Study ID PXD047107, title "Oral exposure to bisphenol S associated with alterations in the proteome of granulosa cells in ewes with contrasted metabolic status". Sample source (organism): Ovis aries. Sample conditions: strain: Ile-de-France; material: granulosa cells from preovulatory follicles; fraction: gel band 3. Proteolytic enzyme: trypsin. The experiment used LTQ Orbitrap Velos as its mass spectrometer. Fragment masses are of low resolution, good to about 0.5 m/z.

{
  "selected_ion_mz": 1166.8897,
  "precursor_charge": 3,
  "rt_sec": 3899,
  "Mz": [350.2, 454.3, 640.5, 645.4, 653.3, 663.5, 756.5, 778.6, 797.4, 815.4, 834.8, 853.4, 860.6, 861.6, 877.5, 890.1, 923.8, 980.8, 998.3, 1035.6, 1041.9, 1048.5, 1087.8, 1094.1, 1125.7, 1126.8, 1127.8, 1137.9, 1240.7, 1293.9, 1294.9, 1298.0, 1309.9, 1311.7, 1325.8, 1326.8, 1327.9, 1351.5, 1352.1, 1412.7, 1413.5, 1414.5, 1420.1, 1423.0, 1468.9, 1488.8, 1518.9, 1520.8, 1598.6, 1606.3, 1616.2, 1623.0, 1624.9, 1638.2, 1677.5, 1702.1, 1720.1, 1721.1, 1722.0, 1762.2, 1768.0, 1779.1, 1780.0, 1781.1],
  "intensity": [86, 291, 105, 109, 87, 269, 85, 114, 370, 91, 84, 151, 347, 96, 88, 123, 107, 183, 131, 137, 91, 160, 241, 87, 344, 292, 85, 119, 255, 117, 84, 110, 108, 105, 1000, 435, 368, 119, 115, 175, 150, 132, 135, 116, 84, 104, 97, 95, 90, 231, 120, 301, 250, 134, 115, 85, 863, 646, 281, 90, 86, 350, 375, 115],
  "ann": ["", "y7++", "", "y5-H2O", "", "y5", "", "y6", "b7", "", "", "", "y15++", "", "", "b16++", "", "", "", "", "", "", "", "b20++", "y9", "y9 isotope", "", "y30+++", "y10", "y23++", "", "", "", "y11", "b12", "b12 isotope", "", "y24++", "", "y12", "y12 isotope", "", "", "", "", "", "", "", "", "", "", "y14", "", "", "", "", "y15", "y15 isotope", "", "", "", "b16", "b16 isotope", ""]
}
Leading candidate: SHC[Carbamidomethyl]IAEVDKDAVPENLPPLTADFAEDKEVC[Carbamidomethyl]K at M+1
Posterior probability: 75%
Alternatives: SHC[Carbamidomethyl]IAEVDKDAVPEN[Deamidated]LPPLTADFAEDKEVC[Carbamidomethyl]K (10%)
The extra dalton could be deamidation or an isotope peak.